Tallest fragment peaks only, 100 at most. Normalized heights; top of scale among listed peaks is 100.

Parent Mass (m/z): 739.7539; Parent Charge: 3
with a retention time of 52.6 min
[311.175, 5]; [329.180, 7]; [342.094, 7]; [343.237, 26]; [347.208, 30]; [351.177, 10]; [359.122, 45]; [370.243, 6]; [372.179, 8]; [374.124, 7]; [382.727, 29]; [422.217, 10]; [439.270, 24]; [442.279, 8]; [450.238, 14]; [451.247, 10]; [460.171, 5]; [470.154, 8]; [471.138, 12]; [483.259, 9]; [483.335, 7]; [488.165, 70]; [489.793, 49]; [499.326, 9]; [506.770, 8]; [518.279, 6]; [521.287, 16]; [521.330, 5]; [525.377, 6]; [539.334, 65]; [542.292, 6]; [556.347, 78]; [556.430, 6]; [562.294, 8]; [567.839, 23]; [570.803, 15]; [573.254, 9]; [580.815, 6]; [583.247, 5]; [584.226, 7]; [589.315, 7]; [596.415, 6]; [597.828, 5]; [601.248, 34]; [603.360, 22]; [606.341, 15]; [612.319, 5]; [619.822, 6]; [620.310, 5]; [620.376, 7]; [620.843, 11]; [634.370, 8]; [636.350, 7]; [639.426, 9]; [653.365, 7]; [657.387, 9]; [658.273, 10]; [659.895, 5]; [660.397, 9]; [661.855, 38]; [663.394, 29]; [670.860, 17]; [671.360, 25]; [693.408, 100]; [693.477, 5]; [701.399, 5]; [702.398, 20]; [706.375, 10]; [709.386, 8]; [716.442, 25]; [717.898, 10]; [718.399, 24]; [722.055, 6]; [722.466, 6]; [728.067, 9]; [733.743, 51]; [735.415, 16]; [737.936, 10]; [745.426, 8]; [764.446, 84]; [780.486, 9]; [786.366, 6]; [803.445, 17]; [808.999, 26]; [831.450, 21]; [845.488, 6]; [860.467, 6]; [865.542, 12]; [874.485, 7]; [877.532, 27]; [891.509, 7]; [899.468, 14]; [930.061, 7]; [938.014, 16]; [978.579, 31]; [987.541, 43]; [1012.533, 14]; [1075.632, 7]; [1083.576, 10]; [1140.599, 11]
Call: NDEELGKLLAGVTIAHGGVVPK
Confidence in the match: 99%
Other contenders: none in contention
Mods: none
Precursor error: +10.5 ppm
Share of listed intensity explained: 75%
Backbone bonds with an ion: 18 of 21
From protein: Histone H2A (LOC123411592, F2CVZ1)
Taxon: Hordeum vulgare
Measured neutral mass: 2216.240 Da
Order taken from the database: N1-D2, G18-V19, P21-K22
Fragment ions: 342.09 (b3-17) | 343.24 (y3) | 347.21 (y7^2) | 351.18 (int. HGGV) | 359.12 (b3) | 372.18 (int. EEL) | 374.12 (int. DEE) | 382.73 (y8^2) | 439.27 (y9^2) | 460.17 (a4) | 470.15 (b4-18) | 471.14 (b4-17) | 488.17 (b4) | 489.79 (y10^2) | 499.33 (y5) | 506.77 (b9^2) | 539.33 (y11^2) | 542.29 (b10^2) | 556.35 (y6) | 562.29 (b11-17^2) | 567.84 (y12^2) | 570.80 (b11^2) | 573.25 (a5) | 584.23 (b5-17) | 601.25 (b5) | 603.36 (y13^2) | 620.38 (y19^3) | 658.27 (b6) | 659.90 (y14^2) | 661.86 (b13-18^2) | 663.39 (y20^3) | 670.86 (b13^2) | 671.36 (b13^2 isotope) | 693.41 (y7) | 716.44 (y15^2) | 718.40 (b14-18^2) | 733.74 (precursor-18^3) | 764.45 (y8) | 780.49 (y16^2) | 786.37 (b7) | 809.00 (y17^2) | 831.45 (b16^2) | 865.54 (y18^2) | 877.53 (y9) | 930.06 (y19^2) | 938.01 (b19^2) | 978.58 (y10) | 987.54 (b20^2) | 1012.53 (b9) | 1083.58 (b10) | 1140.60 (b11)

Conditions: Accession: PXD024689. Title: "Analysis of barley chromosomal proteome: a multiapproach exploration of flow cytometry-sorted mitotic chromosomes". The sample was sourced from Hordeum vulgare. Formaldehyde-fixed flow-sorted chromosomes were decrosslinked by heat, DNA digested by nuclease, proteins digested with trypsin in-gel or in-solution, peptides fractionated by SCX or reversed-phase microgradient, then nanoLC-MS/MS on a maXis UHR-Q-TOF, top-5 data-dependent CID. Sample details: strain: Morex. The protease here was trypsin. Instrument | maXis.